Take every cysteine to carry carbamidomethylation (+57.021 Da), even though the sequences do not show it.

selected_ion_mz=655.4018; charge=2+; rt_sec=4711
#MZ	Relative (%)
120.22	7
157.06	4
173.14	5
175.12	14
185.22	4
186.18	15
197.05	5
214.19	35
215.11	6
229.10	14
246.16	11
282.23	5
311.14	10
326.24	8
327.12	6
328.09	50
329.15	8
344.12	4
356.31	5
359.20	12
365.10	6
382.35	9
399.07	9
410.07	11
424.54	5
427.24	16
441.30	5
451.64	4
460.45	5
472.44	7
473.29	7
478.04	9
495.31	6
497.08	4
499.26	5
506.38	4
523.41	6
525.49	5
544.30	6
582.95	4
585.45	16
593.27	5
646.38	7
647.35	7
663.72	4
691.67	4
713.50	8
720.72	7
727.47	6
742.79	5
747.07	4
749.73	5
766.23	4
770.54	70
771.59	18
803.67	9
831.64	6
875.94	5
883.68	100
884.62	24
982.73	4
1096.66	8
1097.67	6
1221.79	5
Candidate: VNNVLGQILLAR
Confidence: 99%
Matched intensity: 67%; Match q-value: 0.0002; From protein: Tryptophan synthase beta chain (trpB, B7L1H4); Taxon: Methylorubrum extorquens
Explained peaks: 883.68 y8 | 770.54 y7 | 328.09 b3 | 214.19 b2 | 884.62 y8 13C | 771.59 y7 13C | 585.45 y5 | 427.24 b4 | 186.18 a2 | 175.12 y1 | 229.10 y2-NH3 | 359.20 y3 | 410.07 b4-NH3 | 246.16 y2 | 311.14 b3-NH3 | 713.50 y6 | 1096.66 y10 | 472.44 y4 | 646.38 prec-H2O++ | 1097.67 y10 13C | 523.41 b5-NH3 | 197.05 b2-NH3 | 982.73 y9 | 157.06 y1-H2O

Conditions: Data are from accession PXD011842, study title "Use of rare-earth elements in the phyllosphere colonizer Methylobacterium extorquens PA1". Origin (species): Methylorubrum extorquens PA1. Conditions of this sample: strain: PA1; material: bacterial cells. Proteolytic enzyme: trypsin. Acquired on Orbitrap Fusion with HCD. Fragment m/z values are accurate only to about 0.5.